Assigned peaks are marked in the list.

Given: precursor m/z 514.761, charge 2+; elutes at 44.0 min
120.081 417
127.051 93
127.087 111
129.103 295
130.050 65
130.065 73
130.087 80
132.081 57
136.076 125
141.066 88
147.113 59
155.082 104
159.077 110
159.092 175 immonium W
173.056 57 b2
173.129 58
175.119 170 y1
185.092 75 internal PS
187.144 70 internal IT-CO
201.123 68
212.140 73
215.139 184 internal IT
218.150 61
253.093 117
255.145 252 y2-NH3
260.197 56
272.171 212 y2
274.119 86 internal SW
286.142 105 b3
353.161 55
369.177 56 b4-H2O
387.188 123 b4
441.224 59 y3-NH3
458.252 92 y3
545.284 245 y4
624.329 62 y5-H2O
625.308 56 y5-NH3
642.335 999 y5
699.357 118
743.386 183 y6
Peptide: GDITPSWPR
How sure: 99%
Modifications: none; Molecular formula: C46H69N13O14; Calculated monoisotopic mass: 1027.5087 Da; Matched intensity: 59%; Bonds covered: 7 of 8; Precursor neutral mass: 1027.507 Da; Specificity: one end was not made by the enzyme; Order taken from the database: G1-D2

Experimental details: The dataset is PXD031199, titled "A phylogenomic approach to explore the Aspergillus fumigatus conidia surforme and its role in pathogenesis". Recorded for this sample: material: conidial surface peptides (trypsin shaving); medium: potato dextrose agar. Protease: trypsin. Measured on Q Exactive HF.